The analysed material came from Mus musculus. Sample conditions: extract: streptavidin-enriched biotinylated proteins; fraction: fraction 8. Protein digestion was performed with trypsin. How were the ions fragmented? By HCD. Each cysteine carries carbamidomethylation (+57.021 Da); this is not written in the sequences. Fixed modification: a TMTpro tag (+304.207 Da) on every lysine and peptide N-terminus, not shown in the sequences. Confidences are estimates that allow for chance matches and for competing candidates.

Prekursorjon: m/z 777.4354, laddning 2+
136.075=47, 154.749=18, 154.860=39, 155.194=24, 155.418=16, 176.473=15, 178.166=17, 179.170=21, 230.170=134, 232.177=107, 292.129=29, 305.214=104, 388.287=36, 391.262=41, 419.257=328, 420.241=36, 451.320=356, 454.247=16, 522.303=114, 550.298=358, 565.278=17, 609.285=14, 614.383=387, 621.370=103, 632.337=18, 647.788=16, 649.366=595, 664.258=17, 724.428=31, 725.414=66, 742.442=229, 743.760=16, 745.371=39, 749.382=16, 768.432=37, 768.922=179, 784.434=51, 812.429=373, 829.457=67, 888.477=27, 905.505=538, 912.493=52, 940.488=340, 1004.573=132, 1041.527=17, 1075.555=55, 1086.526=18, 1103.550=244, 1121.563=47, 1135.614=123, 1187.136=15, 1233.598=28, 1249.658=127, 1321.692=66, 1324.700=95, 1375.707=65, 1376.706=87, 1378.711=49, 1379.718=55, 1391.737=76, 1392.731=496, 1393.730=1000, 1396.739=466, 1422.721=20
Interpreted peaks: 451.320 y1, 614.383 y2, 742.442 y3, 905.505 y4, 1004.573 y5, 1135.614 y6, 419.257 b1, 550.298 b2, 649.366 b3, 812.429 b4, 940.488 b5, 1103.550 b6, 724.428 y3-H2O, 725.414 y3-NH3, 888.477 y4-NH3, 632.337 b3-NH3, 1086.526 b6-NH3, 391.262 a1, 522.303 a2, 621.370 a3, 784.434 a4, 912.493 a5, 1075.555 a6, 768.432 precursor-H2O++, 768.922 precursor-NH3++, 292.129 int(YQ), 136.075 immonium Y, 305.214 cleaved tag
Peptide call: NMVYQYK
Probability correct: 0.99
Calculated monoisotopic mass: 1552.8569 Da
Cleavages seen: 6 of 6
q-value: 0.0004
Observed mass: 1552.856 Da
Termini: one end was not made by the enzyme
Stretches of unproven order: none